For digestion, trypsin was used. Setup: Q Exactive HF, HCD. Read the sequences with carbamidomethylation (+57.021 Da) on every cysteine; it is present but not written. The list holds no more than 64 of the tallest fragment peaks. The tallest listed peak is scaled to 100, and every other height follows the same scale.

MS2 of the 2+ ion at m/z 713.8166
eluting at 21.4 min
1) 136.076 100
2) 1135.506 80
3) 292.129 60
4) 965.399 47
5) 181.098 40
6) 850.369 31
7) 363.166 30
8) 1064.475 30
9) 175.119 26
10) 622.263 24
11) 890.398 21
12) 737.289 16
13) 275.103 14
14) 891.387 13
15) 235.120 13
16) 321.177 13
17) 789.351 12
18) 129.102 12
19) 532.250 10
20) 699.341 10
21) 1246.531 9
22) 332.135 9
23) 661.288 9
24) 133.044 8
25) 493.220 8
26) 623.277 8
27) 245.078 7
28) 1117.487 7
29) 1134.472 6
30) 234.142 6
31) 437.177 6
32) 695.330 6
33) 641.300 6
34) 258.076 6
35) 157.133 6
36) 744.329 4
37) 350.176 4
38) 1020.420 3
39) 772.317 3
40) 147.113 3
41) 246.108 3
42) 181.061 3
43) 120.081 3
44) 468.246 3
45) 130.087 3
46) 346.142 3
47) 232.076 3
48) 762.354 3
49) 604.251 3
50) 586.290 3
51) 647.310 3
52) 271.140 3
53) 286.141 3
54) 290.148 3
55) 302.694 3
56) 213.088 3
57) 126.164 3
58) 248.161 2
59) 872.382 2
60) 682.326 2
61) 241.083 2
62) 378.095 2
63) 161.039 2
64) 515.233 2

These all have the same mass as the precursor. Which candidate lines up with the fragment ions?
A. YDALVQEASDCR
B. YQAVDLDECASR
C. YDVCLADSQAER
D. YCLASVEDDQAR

Candidate B, YQAVDLDECASR. Matching the b and y ions to the spectrum gives 2 for A, 10 for B, 1 for C and 2 for D.

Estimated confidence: confident, 99%
Peak labels:
Y immonium	136.076
y10	1135.506
b2	292.129
y8	965.399
y7	850.369
b3	363.166
y9	1064.475
y1	175.119
y5	622.263
y6	737.289
b2-NH3	275.103
y11-NH3	1246.531
C(cam) immonium	133.044
y4	493.220
y11-H2O++	623.277
internal DE	245.078
y10-H2O	1117.487
b3-NH3	346.142
internal CA	232.076
y5-H2O	604.251
internal AVD	286.141